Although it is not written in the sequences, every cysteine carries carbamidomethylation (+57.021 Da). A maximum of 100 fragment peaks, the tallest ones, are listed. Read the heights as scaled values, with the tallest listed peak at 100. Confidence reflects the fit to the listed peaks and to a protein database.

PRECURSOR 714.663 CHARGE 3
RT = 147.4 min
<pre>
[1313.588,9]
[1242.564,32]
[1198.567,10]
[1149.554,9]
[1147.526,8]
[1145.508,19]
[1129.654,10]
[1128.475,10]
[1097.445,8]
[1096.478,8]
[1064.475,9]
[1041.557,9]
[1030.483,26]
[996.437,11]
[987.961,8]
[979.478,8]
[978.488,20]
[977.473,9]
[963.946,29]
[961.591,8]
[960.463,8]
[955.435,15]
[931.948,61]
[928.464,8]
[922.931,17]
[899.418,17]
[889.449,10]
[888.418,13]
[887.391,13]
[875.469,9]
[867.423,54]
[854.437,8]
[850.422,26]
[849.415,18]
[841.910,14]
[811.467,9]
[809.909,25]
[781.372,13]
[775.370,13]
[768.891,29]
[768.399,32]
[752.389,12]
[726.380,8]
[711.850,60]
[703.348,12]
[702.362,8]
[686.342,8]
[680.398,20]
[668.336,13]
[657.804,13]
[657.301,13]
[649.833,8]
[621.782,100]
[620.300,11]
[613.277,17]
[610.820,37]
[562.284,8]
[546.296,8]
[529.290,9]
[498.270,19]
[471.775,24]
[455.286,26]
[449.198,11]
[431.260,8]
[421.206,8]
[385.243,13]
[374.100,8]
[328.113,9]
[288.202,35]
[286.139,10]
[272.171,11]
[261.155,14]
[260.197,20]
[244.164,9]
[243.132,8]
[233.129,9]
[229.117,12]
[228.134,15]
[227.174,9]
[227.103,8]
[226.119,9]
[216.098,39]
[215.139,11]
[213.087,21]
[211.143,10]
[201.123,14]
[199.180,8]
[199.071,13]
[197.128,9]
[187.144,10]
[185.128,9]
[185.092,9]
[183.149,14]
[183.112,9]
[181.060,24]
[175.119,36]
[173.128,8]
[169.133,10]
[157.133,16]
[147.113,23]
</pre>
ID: SQEDM(ox)ISDYDRQIQEIR - firm
Calculated monoisotopic mass: 2140.9695 Da
Share of listed intensity explained: 32%
Bond coverage: 11 of 16
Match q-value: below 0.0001
Taxon: Danio rerio
Neutral mass: 2140.967 Da
Peak identities:
ion	m/z
y1	175.119
b2-NH3	199.071
b2	216.098
y2	288.202
b3-NH3	328.113
y7^2+	471.775
y8^2+	529.290
y9^2+	610.820
y10^2+	668.336
y11^2+	711.850
y12^2+	768.399
y13-CH4SO^2+	809.909
y13^2+	841.910
y14-CH4SO^2+	867.423
y14^2+	899.418
y15-CH4SO^2+	931.948
y15-NH3^2+	955.435
y15^2+	963.946

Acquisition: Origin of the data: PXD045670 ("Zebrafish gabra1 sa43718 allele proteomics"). Taxonomy: Danio rerio. Experimental condition: material: whole brain homogenate. The peptides come from proteins digested with trypsin. For these measurements the instrument was Q Exactive.